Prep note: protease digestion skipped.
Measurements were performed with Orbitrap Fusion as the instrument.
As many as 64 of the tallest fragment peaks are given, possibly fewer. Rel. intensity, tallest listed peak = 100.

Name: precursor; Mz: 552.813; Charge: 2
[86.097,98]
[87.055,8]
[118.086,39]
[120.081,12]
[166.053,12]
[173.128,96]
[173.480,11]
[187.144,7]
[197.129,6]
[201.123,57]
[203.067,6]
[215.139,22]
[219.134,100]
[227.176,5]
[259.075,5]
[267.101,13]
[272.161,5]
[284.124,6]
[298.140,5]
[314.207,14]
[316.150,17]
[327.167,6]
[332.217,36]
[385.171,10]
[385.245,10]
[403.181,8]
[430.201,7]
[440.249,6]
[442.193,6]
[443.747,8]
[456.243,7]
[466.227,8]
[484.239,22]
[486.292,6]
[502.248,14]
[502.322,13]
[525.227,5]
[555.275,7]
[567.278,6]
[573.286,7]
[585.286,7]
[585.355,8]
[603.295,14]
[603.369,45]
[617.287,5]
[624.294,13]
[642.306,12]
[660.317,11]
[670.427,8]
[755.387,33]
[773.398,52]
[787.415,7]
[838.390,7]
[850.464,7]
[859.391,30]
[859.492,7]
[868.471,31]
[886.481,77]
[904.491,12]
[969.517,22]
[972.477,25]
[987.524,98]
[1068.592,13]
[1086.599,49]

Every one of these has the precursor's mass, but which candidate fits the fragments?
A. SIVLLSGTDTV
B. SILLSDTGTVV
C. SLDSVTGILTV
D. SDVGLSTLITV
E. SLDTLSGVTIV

SLDSVTGILTV, labeled C.

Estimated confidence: 99%
Matched peaks:
86.097: immonium L/I
118.086: y1
173.128: a2
187.144: internal LT-28
197.129: internal LT-18
201.123: b2
203.067: internal DS
215.139: internal LT
219.134: y2
227.176: internal IL
272.161: internal TGI
298.140: b3-18
314.207: y3-18
316.150: b3
332.217: y3
385.171: b4-18
385.245: internal TGIL
403.181: b4
484.239: b5-18
502.248: b5
502.322: y5
585.286: b6-18
585.355: y6-18
603.295: b6
603.369: y6
642.306: b7-18
660.317: b7
755.387: b8-18
773.398: b8
868.471: b9-18
886.481: b9
904.491: y9
969.517: b10-18
987.524: b10